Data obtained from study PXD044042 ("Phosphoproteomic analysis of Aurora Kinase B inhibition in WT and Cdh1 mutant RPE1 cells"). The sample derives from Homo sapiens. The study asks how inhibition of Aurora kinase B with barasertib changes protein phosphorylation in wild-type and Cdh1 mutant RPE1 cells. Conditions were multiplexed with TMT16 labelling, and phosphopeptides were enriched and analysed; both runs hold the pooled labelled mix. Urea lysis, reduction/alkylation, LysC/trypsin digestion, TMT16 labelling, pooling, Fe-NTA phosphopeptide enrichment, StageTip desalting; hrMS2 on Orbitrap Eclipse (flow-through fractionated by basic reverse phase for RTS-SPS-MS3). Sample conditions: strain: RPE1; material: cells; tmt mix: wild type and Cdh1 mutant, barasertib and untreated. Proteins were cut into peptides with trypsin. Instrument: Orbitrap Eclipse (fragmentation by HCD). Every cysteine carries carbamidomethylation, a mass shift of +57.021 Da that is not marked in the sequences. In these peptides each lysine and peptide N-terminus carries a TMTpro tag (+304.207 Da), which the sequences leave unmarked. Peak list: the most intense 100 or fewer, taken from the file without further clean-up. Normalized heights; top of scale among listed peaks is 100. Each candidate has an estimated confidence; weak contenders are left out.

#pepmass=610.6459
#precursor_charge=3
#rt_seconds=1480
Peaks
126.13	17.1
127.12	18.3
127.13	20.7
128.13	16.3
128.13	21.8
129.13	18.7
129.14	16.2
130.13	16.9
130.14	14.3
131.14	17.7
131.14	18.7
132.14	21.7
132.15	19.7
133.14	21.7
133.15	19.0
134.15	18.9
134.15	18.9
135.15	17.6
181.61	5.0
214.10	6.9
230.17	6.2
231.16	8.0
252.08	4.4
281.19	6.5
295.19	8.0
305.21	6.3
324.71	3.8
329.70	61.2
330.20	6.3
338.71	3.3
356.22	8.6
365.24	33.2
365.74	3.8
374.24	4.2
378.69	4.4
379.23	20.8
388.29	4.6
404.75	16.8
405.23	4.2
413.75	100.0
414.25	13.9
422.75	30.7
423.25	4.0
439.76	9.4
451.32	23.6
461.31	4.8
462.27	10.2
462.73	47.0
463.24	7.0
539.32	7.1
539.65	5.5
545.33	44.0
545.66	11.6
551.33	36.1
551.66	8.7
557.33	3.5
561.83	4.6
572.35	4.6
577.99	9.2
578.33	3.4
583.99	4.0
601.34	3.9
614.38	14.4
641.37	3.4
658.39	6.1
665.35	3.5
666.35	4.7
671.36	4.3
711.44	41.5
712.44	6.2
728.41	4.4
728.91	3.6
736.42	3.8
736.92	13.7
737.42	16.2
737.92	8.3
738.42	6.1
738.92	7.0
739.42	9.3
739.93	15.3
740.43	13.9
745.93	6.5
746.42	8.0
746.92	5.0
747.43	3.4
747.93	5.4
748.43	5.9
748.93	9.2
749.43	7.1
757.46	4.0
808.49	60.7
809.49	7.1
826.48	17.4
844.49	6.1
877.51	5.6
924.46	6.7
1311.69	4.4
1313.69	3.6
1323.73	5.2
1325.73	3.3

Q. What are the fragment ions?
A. 451.32 y1 +K, 614.38 y2 +Y, 711.44 y3 +P, 356.22 y3++, 808.49 y4 +P, 404.75 y4++, 461.31 b1 +R, 231.16 b1++, 295.19 b2++ +Q, 378.69 b3++ +S(ph), 877.51 y5-H3PO4, 572.35 b2-NH3, 658.39 b3-H3PO4, 329.70 b3-H3PO4++, 757.46 b4-H3PO4, 379.23 b4-H3PO4++, 924.46 b5-H3PO4, 462.73 b5-H3PO4++, 577.99 precursor-H3PO4+++, 305.21 whole tag, 126.13 reporter ion, 127.12 reporter ion, 127.13 reporter ion, 128.13 reporter ion, 128.13 reporter ion, 129.13 reporter ion, 129.14 reporter ion, 130.13 reporter ion, 130.14 reporter ion, 131.14 reporter ion, 131.14 reporter ion, 132.14 reporter ion, 132.15 reporter ion, 133.14 reporter ion, 133.15 reporter ion, 134.15 reporter ion, 134.15 reporter ion, 135.15 reporter ion, 330.20 b3-H3PO4++ M+1, 463.24 b5-H3PO4++ M+1, 578.33 precursor-H3PO4+++ M+1, 712.44 y3 M+1, 809.49 y4 M+1

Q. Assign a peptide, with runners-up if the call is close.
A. RQS(ph)VS(ph)PPYK
Probability correct: 99%
Competing matches: none